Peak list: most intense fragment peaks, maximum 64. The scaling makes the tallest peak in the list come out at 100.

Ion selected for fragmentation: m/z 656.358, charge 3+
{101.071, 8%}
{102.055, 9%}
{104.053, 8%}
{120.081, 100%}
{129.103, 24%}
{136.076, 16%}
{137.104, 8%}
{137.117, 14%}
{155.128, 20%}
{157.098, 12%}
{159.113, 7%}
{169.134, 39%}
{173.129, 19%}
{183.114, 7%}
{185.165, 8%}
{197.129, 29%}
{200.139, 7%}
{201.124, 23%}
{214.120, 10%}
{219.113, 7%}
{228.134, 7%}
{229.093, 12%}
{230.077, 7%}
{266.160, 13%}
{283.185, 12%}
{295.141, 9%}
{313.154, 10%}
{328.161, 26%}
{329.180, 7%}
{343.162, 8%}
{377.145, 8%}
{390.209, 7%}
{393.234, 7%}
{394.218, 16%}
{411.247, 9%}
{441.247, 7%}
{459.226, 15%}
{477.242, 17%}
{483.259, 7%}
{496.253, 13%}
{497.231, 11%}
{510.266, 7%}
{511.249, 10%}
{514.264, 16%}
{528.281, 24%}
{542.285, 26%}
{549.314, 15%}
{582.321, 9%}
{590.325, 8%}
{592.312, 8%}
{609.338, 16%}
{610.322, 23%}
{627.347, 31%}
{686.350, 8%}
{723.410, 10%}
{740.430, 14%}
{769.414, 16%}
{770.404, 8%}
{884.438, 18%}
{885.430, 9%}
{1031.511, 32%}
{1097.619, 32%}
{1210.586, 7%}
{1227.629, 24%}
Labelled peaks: 155.128 is y1; 283.185 is y2; 411.247 is y3; 542.285 is y4; 769.414 is y6; 884.438 is y7; 1031.511 is y8; 1227.629 is y10; 201.124 is b2; 528.281 is b5; 627.347 is b6; 740.430 is b7; 137.117 is y1-H2O; 266.160 is y2-NH3; 393.234 is y3-H2O; 394.218 is y3-NH3; 183.114 is b2-H2O; 510.266 is b5-H2O; 511.249 is b5-NH3; 609.338 is b6-H2O; 610.322 is b6-NH3; 723.410 is b7-NH3; 173.129 is a2; 169.134 is int(PV-CO); 197.129 is int(PV); 200.139 is int(NL-CO); 214.120 is int(VN); 228.134 is int(NL); 229.093 is int(NN); 230.077 is int(DN); 328.161 is int(VNN); 343.162 is int(DNL); 377.145 is int(FDN); 441.247 is int(NNVL); 459.226 is int(PVFD); 686.350 is int(PVFDNL); 101.071 is imm Q; 104.053 is imm M; 120.081 is imm F
Shortlist: {"ISVNNVLPVFDNLMQQK[Label:13C(6)15N(2)]": "99%"}
Calculated mass: 1966.0437 Da | Cleavages seen: 11 of 16 | From protein: Cathepsin D (CTSD, P07339) | Precursor neutral mass: 1966.052 Da | Residues the ladder does not order: I1-S2, V3-N5, P8-V9, N12-L13

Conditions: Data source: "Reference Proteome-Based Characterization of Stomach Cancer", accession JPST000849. Taxon: Homo sapiens. Recorded for this sample: strain: SNU-1; material: cells; health: stomach cancer; fraction: fraction 7. Protease for the digest: trypsin. Instrument and fragmentation method: Q Exactive, HCD.